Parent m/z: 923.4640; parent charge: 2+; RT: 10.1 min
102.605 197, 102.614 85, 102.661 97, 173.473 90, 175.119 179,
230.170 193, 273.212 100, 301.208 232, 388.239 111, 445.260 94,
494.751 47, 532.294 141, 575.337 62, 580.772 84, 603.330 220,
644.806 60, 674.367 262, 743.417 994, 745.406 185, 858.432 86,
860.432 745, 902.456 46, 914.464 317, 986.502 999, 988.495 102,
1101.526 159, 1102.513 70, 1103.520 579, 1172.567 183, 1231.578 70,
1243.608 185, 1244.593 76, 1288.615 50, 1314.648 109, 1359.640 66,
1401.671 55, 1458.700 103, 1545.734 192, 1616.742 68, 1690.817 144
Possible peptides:
  (+229.16)-ASGSAAADGADGAGAAAAVR, confident
Mods: a TMT 6/10/11-plex tag on the N-terminus; Precursor error: -2.4 ppm; Intensity explained: 85%; From protein: Uncharacterized protein (CHLRE_10g432450v5, A0A2K3D9Y6); Organism: Chlamydomonas reinhardtii; Precursor neutral mass: 1844.913 Da; Order taken from the database: G9-A10, G12-A13, G14-A15, A16-V19
Interpreted peaks:
102.605 197 = none, 102.614 85 = none, 102.661 97 = none, 173.473 90 = none, 175.119 179 = y(1),
230.170 193 = tag ion, 273.212 100 = a(1), 301.208 232 = b(1), 388.239 111 = b(2), 445.260 94 = b(3),
494.751 47 = none, 532.294 141 = b(4), 575.337 62 = a(5), 580.772 84 = none, 603.330 220 = b(5),
644.806 60 = none, 674.367 262 = b(6), 743.417 994 = y(9), 745.406 185 = b(7), 858.432 86 = none,
860.432 745 = b(8), 902.456 46 = none, 914.464 317 = prec-H2O²⁺, 986.502 999 = y(12), 988.495 102 = b(10),
1101.526 159 = y(13), 1102.513 70 = none, 1103.520 579 = b(11), 1172.567 183 = y(14), 1231.578 70 = b(13),
1243.608 185 = y(15), 1244.593 76 = none, 1288.615 50 = none, 1314.648 109 = y(16), 1359.640 66 = b(15),
1401.671 55 = y(17), 1458.700 103 = y(18), 1545.734 192 = y(19), 1616.742 68 = none, 1690.817 144 = none

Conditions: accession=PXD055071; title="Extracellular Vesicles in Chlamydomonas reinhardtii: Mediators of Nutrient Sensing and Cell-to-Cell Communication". In terms of species, the sample is from Chlamydomonas reinhardtii. Sample details: material: extracellular vesicles from culture medium. Digestion was done with trypsin. The peptide ions were fragmented by HCD; the mass spectrometer was Orbitrap Fusion.